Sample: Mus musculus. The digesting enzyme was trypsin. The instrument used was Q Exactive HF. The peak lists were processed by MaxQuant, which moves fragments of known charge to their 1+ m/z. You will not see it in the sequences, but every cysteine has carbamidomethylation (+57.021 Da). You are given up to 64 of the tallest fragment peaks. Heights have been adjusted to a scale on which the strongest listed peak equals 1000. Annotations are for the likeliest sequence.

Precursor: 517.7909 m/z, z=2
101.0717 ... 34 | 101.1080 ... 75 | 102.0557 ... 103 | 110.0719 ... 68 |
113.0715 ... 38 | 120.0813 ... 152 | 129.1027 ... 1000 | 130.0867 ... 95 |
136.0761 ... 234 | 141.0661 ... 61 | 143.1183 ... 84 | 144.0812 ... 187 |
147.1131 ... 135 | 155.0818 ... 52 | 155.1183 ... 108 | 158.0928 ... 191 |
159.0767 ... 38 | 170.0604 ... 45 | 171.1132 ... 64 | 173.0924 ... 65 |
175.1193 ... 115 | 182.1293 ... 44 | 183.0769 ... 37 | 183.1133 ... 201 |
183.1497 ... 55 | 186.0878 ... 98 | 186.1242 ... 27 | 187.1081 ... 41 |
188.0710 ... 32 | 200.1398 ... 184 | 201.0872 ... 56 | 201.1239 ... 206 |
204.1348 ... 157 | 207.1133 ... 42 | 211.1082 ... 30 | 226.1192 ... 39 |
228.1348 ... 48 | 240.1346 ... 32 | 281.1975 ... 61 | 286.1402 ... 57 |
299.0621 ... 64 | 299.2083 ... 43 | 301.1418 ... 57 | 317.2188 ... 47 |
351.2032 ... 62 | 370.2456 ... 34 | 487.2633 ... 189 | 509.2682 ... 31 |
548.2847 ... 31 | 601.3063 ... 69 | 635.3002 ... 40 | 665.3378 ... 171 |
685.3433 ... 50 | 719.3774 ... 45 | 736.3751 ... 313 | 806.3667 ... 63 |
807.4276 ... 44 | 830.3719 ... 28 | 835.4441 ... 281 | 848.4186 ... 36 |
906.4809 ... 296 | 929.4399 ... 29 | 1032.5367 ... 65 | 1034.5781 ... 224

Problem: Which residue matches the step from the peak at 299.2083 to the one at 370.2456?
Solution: The residue mass of alanine (A) is 71.0371, which matches the gap of 71.0373.

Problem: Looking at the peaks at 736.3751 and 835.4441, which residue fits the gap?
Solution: Delta = 99.0690; match: valine (V) (residue mass 99.0684).

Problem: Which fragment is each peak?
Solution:
| m/z | ion |
|---|---|
| 101.07 | immonium Q |
| 101.11 | a1+ |
| 120.08 | immonium F |
| 158.09 | y1-NH3+ |
| 175.12 | y1+ |
| 182.13 | b2-H2O+ |
| 183.11 | b2-NH3+ |
| 200.14 | b2+ |
| 281.20 | b3-H2O+ |
| 299.21 | b3+ |
| 370.25 | b4+ |
| 665.34 | y5+ |
| 736.38 | y6+ |
| 835.44 | y7+ |
| 906.48 | y8+ |
| 1034.58 | precursor+ |

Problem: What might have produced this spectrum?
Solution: KAVASFQQR - 99%

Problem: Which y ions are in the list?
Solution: y1, y5, y6, y7 and y8.

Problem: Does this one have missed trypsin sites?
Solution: The sequence shows 1: after K1.